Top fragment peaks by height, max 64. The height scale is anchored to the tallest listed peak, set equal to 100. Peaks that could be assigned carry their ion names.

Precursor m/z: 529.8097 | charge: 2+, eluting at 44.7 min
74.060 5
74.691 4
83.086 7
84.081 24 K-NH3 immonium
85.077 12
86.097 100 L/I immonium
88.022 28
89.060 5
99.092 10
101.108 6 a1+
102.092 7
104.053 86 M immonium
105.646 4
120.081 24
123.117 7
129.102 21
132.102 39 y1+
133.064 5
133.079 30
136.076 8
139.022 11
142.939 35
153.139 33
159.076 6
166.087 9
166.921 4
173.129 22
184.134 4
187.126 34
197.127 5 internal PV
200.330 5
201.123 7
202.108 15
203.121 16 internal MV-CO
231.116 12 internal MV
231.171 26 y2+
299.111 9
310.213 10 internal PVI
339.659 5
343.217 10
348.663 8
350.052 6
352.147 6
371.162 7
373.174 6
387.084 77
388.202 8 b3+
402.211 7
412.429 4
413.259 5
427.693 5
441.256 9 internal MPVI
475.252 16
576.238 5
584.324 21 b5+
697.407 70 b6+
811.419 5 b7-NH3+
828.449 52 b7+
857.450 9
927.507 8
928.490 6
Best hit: KQMPVIMVI - near certain, 99%
Molecular formula: C48H87N11O11S2 | Precursor error: +1.9 ppm | Bond coverage: 5 of 8 | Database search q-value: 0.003 | Species: Homo sapiens

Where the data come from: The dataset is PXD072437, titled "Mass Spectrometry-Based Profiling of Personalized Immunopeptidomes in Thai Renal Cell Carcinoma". Origin (species): Homo sapiens. Tissue pulverised and lysed; HLA class I complexes immunopurified with W6/32 antibody on Protein G; peptides eluted in 10% acetic acid; offline RP-HPLC into 11 pooled fractions; nano LC-MS/MS on Q Exactive, label-free. Sample details: material: kidney tumour tissue; clinical group: renal cell carcinoma; extract: HLA class I immunopeptides (W6/32 immunoprecipitation); fraction: 7. Was there a digestion step? No, the peptides were measured without protease treatment. Instrument used: Q Exactive HF.